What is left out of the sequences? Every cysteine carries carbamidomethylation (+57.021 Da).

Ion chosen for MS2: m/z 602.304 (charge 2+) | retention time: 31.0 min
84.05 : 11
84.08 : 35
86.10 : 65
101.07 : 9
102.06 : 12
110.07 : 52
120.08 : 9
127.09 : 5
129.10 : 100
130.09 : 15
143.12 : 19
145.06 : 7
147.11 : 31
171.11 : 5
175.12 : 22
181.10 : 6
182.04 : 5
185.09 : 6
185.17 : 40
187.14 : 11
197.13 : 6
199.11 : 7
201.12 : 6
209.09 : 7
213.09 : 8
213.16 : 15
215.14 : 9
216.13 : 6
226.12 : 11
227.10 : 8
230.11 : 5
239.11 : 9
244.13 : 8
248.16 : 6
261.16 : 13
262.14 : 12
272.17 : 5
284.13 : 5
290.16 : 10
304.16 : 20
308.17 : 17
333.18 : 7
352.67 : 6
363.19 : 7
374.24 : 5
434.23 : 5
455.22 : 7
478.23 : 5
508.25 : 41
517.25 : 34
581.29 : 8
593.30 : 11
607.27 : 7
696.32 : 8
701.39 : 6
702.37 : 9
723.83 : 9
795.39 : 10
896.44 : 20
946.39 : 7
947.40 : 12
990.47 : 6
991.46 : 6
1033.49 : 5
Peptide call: AVHTVDFTADK
Estimated probability: 99%
Theoretical neutral mass: 1202.5932 Da
Bond coverage: 9 of 10
From protein: U3 small nucleolar RNA-associated protein 15 homolog (UTP15, Q8TED0)
Position in protein: 124-134
Ions assigned:
84.05 : 11 (?)
84.08 : 35 (imm. K-17)
86.10 : 65 (?)
101.07 : 9 (?)
102.06 : 12 (?)
110.07 : 52 (imm. H)
120.08 : 9 (imm. F)
127.09 : 5 (?)
129.10 : 100 (y1-18)
130.09 : 15 (y1-17)
143.12 : 19 (a2)
145.06 : 7 (?)
147.11 : 31 (y1)
171.11 : 5 (b2)
175.12 : 22 (?)
181.10 : 6 (?)
182.04 : 5 (?)
185.09 : 6 (?)
185.17 : 40 (?)
187.14 : 11 (?)
197.13 : 6 (?)
199.11 : 7 (?)
201.12 : 6 (?)
209.09 : 7 (?)
213.09 : 8 (?)
213.16 : 15 (?)
215.14 : 9 (?)
216.13 : 6 (?)
226.12 : 11 (?)
227.10 : 8 (?)
230.11 : 5 (?)
239.11 : 9 (?)
244.13 : 8 (y2-18)
248.16 : 6 (?)
261.16 : 13 (?)
262.14 : 12 (y2)
272.17 : 5 (?)
284.13 : 5 (?)
290.16 : 10 (b3-18)
304.16 : 20 (?)
308.17 : 17 (b3)
333.18 : 7 (y3)
352.67 : 6 (?)
363.19 : 7 (?)
374.24 : 5 (?)
434.23 : 5 (y4)
455.22 : 7 (?)
478.23 : 5 (?)
508.25 : 41 (y9-18^2)
517.25 : 34 (y9^2)
581.29 : 8 (y5)
593.30 : 11 (precursor-18^2)
607.27 : 7 (?)
696.32 : 8 (y6)
701.39 : 6 (?)
702.37 : 9 (?)
723.83 : 9 (?)
795.39 : 10 (y7)
896.44 : 20 (y8)
946.39 : 7 (?)
947.40 : 12 (?)
990.47 : 6 (?)
991.46 : 6 (?)
1033.49 : 5 (y9)

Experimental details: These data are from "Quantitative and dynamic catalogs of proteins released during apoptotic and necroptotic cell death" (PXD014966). The sample derives from Homo sapiens. Sample details: time: 1 h; method: label-free. For digestion, trypsin was used. Precursors were fragmented using HCD.